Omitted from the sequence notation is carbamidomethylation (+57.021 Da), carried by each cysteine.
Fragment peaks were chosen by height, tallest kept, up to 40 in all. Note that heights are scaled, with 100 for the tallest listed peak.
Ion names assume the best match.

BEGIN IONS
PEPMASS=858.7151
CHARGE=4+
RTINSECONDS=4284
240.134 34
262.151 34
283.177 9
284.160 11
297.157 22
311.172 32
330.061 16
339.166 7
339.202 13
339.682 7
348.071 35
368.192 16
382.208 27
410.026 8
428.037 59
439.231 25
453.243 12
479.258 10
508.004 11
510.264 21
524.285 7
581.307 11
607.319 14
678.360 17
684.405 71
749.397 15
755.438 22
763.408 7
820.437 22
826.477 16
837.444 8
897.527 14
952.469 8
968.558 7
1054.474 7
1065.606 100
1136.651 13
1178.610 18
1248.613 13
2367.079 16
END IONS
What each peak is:
mz,ion
684.405,y(8)
755.438,y(9) +A
826.477,y(10) +A
897.527,y(11) +A
968.558,y(12) +A
1065.606,y(13) +P
1136.651,y(14) +A
1178.610,b(11)
240.134,int(AAP)
297.157,int(PAQ)
311.172,int(AAPA)
368.192,int(APAQ)
382.208,int(PAAAA)
439.231,int(PAQAA)
479.258,int(PAAAPA)
510.264,int(PAQAAA)
Sequence: VSTGSLIMIFEVAGAAPAAAPAQAAAPAAAAPAAAAGVK 60%
Measured neutral mass: 3430.831 Da

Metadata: The digest was prepared with trypsin.